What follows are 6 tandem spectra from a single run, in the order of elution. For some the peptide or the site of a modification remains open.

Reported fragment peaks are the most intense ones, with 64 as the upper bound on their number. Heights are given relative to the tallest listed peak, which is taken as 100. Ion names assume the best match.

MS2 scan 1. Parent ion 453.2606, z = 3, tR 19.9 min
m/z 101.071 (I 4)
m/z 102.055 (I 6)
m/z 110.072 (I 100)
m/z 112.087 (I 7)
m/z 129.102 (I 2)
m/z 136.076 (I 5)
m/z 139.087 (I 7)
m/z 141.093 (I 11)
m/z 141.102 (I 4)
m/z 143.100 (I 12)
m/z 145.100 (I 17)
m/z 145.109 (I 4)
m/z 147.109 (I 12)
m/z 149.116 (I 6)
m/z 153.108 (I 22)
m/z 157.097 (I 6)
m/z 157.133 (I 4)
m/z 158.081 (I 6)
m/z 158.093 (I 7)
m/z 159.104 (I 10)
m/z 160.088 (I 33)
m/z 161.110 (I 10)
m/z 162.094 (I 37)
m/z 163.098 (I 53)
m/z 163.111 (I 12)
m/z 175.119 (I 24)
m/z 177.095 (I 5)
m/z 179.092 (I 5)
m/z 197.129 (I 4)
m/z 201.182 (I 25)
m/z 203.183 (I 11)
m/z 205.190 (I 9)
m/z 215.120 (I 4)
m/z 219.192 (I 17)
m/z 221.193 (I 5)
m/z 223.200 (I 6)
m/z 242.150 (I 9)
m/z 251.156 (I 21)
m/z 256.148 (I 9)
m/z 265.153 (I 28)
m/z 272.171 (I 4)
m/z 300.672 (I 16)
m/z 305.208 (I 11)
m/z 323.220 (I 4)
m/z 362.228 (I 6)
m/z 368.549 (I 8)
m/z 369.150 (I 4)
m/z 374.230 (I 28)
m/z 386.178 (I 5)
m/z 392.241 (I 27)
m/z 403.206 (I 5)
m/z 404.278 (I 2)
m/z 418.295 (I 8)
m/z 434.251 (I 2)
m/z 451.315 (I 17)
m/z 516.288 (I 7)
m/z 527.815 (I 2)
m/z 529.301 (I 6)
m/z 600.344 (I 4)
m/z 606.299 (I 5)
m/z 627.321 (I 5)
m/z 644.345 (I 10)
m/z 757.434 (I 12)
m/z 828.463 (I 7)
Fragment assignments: y1 +R (175.119), y3 +NN (403.206), y4 +L (516.288), y5 +Q (644.345), y6 +L (757.434), y7 +A (828.463), b1 +[+304.2054]-S (392.241), b2 +H (529.301), b2++ (265.153), b3 +A (600.344), b3++ (300.672), y1-NH3 (158.093), y3-NH3 (386.178), y5-NH3 (627.321), b2-H2O++ (256.148), Q immonium (101.071), H immonium (110.072), R-NH3 immonium (112.087)
What it could be: {"[+304.2054]-SHALQLNNR as its M+1 isotope": "99%"}

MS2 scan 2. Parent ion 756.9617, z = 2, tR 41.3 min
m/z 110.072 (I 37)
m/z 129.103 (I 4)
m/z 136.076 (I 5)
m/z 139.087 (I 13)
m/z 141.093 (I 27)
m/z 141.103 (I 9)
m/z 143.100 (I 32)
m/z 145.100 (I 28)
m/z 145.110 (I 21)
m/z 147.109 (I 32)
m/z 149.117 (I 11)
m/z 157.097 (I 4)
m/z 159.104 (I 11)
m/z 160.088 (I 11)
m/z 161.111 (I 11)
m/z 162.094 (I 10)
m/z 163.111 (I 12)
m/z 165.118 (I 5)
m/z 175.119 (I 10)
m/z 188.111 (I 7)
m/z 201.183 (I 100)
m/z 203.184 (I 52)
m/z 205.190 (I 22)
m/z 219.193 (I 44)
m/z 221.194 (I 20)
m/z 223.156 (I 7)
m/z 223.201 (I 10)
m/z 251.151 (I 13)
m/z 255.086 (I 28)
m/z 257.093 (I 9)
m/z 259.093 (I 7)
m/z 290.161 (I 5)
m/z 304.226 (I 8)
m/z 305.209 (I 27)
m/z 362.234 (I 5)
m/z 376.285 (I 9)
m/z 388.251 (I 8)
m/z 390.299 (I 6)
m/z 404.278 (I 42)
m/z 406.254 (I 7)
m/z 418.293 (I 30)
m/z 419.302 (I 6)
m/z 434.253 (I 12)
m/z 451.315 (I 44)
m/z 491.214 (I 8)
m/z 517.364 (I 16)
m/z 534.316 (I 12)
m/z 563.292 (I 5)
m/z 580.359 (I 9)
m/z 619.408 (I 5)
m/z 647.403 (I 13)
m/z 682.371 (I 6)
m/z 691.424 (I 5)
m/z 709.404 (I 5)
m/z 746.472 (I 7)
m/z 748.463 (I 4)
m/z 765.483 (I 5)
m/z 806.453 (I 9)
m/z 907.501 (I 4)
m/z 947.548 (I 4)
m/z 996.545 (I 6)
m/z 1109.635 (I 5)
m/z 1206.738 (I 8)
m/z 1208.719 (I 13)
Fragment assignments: y1 +K[+304.2054] (451.315), y2 +Q[+0.9840] (580.359), y3 +E (709.404), y6 +SSI (996.545), y7 +I (1109.635), b1 +[+304.2054]-V (404.278), b2 +I (517.364), b4 +SS (691.424), a1 (376.285), whole tag (305.209)
What it could be: {"[+304.2054]-VISSIEQ[+0.9840]K[+304.2054]": "60%", "[+304.2054]-VLSSIEQ[+0.9840]K[+304.2054]": "20%"}
I/L variants: identical fragment masses.

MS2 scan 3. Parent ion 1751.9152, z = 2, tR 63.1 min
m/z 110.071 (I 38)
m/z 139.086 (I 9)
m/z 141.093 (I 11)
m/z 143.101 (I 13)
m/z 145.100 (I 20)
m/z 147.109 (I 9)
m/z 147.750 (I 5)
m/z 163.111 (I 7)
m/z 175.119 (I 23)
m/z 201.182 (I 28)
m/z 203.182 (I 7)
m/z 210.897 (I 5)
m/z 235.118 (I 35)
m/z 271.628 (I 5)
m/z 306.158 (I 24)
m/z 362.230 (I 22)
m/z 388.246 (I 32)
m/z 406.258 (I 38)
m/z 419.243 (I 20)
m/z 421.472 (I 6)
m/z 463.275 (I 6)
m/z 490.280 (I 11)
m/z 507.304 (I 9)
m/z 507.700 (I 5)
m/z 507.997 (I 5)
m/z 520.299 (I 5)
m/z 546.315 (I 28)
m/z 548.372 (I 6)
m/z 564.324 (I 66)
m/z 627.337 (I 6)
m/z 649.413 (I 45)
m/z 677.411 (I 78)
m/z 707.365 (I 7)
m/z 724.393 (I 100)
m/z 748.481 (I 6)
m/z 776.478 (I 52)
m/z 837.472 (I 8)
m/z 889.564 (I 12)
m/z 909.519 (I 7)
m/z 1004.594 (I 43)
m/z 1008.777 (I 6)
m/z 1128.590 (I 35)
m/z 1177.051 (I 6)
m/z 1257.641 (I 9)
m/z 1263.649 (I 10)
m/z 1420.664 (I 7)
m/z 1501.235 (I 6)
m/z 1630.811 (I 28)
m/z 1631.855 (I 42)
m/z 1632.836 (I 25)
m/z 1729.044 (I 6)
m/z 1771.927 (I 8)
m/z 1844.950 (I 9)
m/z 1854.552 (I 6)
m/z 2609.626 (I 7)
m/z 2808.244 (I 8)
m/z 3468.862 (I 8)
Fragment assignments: y1 +R (175.119), y2 +M (306.158), y3 +I (419.243), y4 +A (490.280), y5 +H (627.337), y6 +P (724.393), y7 +L (837.472), y10 +GYA (1128.590), y11 +E (1257.641), y14 +PIY (1630.811), b1 +[+304.2054]-T (406.258), b2 +T (507.304), b3 +G (564.324), b4 +I (677.411), b5 +V (776.478), b6 +L (889.564), b7 +D (1004.594), b10 +SGD (1263.649), b15 (1771.927), y6-NH3 (707.365), b3-H2O (546.315), a4 (649.413), a5 (748.481), internal-PH (235.118), H immonium (110.071)
What it could be: {"[+304.2054]-TTGIVLDSGDGVTHNVPIYEGYALPHAIMR as its M+2 isotope": "98%"}

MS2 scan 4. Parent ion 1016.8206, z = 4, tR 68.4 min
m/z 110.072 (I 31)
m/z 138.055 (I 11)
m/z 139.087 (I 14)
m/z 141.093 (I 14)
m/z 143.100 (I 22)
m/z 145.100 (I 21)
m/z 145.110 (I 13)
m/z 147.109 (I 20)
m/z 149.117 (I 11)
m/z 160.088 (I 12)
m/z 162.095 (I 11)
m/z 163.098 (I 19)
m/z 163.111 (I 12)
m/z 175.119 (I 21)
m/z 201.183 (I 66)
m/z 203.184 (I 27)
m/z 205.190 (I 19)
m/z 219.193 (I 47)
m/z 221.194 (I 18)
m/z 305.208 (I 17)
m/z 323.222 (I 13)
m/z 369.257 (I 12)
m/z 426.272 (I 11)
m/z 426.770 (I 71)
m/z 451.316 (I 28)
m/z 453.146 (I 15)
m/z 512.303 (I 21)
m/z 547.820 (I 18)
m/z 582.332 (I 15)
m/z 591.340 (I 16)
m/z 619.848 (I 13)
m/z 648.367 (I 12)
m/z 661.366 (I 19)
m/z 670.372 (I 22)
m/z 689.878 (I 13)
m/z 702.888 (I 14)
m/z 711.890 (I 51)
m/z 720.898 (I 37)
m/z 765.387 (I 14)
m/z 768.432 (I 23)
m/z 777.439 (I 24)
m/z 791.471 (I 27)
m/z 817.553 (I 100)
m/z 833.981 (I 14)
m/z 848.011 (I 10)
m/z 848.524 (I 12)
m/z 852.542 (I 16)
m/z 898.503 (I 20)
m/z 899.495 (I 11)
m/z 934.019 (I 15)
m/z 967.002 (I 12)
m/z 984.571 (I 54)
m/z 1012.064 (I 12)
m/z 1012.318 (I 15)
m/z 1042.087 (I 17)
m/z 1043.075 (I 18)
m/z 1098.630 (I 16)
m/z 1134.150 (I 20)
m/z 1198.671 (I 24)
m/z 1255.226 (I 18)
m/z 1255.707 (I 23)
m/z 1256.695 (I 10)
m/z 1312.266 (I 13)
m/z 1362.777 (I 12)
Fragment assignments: y1 +R (175.119), y4 +K[+304.2054]PL (817.553), y11++ (791.471), y12++ +L (848.011), y14++ +C[+57.0215]I (984.571), y15++ +D (1042.087), y16++ +L (1098.630), y17++ +A (1134.150), y18++ +E (1198.671), y19++ +L (1255.226), b1++ +[+304.2054]-K[+304.2054] (369.257), b2 +D (852.542), b2++ (426.770), b4++ +GN (512.303), b5++ +A (547.820), b6++ +S (591.340), b7++ +G (619.848), b8++ +T (670.372), b9++ +T (720.898), b10++ +L (777.439), b11++ +L (833.981), b12++ +E (898.503), b13++ +A (934.019), b6-H2O++ (582.332), b8-H2O++ (661.366), b9-H2O++ (711.890), b10-H2O++ (768.432), p-NH3++++ (1012.064), p-NH3++++ M+1 (1012.318)
What it could be: {"[+304.2054]-K[+304.2054]DGNASGTTLLEALDC[+57.0215]ILPPTRPTDK[+304.2054]PLR as its M+2 isotope": "99%"}

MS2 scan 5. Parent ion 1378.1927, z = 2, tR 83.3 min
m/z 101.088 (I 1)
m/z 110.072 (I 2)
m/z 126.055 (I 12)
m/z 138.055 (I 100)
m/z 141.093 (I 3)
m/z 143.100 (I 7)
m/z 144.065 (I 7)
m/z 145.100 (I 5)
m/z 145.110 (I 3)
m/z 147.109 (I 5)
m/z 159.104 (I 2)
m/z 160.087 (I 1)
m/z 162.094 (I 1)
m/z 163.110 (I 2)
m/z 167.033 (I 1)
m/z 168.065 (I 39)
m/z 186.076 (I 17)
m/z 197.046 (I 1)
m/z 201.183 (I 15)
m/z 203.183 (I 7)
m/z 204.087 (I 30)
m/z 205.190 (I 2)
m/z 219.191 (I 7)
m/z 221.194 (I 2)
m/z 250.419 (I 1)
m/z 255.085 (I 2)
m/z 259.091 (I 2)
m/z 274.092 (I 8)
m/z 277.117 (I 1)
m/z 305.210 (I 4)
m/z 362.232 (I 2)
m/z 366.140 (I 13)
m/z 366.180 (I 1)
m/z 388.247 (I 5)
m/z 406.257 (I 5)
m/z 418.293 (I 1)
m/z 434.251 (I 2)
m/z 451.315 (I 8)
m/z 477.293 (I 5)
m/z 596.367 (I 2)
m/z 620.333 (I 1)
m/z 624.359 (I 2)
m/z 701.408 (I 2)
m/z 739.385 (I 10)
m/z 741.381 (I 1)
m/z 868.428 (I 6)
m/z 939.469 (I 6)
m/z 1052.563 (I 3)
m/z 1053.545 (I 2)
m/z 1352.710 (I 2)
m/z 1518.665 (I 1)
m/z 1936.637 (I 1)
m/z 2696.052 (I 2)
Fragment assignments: y1 +K[+304.2054] (451.315), y3 +SY (701.408), b1 +[+304.2054]-T (406.257), b2 +A (477.293), b3 +F (624.359), b4 +D (739.385), b5 +E (868.428), b6 +A (939.469), a3 (596.367), whole tag (305.210)
What it could be: {"[+304.2054]-TAFDEAIAELDTLN[+0.9840]EDSYK[+304.2054] as its M+1 isotope": "65%", "[+304.2054]-TAFDEAIAELDTLNEDSYK[+304.2054] as its M+2 isotope": "25%"}
A deamidated peptide is hard to tell from a heavier isotope of the unmodified one.

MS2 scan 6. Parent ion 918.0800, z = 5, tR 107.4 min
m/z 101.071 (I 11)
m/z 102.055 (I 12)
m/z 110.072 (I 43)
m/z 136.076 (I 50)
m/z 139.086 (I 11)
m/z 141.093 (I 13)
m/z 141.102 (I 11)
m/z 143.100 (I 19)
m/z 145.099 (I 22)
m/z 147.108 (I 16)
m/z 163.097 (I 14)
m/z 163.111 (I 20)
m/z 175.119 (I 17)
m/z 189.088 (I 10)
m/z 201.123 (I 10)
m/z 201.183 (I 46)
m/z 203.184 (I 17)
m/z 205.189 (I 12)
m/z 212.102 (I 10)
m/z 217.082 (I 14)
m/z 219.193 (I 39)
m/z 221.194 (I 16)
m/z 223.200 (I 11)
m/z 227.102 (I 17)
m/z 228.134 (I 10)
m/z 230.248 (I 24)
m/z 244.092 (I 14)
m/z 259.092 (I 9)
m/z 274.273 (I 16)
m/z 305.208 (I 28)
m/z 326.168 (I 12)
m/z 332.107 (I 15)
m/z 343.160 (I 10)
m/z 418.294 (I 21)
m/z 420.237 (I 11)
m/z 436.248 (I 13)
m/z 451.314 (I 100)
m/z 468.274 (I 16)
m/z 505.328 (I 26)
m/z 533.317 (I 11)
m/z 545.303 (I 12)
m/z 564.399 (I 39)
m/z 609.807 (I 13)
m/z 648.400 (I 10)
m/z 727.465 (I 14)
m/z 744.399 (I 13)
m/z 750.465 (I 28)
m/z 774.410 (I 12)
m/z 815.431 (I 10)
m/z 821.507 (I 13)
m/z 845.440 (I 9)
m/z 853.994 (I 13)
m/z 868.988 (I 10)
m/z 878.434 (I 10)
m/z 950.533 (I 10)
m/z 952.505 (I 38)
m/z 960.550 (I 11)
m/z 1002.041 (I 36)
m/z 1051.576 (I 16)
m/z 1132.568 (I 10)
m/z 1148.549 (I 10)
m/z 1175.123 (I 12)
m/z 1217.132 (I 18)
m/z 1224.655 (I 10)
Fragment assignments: y1 +K[+304.2054] (451.314), y2 +L (564.399), y4 +GE (750.465), y5 +A (821.507), y6 +E (950.533), b1 +[+304.2054]-M (436.248), b3 +LV (648.400), b14++ (952.505), b15++ +V (1002.041), b16++ +V (1051.576), b19++ +SED (1217.132), internal-SED (332.107), internal-QDV (343.160), Q immonium (101.071), E immonium (102.055), Y immonium (136.076)
What it could be: {"[+304.2054]-MLVVLLQGTREEDDVVSEDLVQQDVQDLYEAGELK[+304.2054] as its M+2 isotope": "70%", "[+304.2054]-MLVVLLQGTREEDDVVSEDLVQQ[+0.9840]DVQDLYEAGELK[+304.2054] as its M+1 isotope": "5%", "[+304.2054]-MLVVLLQGTREEDDVVSEDLVQ[+0.9840]QDVQDLYEAGELK[+304.2054] as its M+1 isotope": "5%", "[+304.2054]-MLVVLLQGTREEDDVVSEDLVQQDVQ[+0.9840]DLYEAGELK[+304.2054] as its M+1 isotope": "5%"}
A deamidated peptide is hard to tell from a heavier isotope of the unmodified one.

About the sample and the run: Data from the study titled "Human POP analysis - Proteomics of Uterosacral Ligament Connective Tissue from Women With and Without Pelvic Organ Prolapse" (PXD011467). Organism(s): Homo sapiens. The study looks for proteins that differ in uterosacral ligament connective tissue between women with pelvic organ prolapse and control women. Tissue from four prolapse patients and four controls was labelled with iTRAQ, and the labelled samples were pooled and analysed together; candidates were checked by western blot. Experimental condition: material: uterosacral ligament connective tissue. Digestion: trypsin. The spectra were recorded on Q Exactive.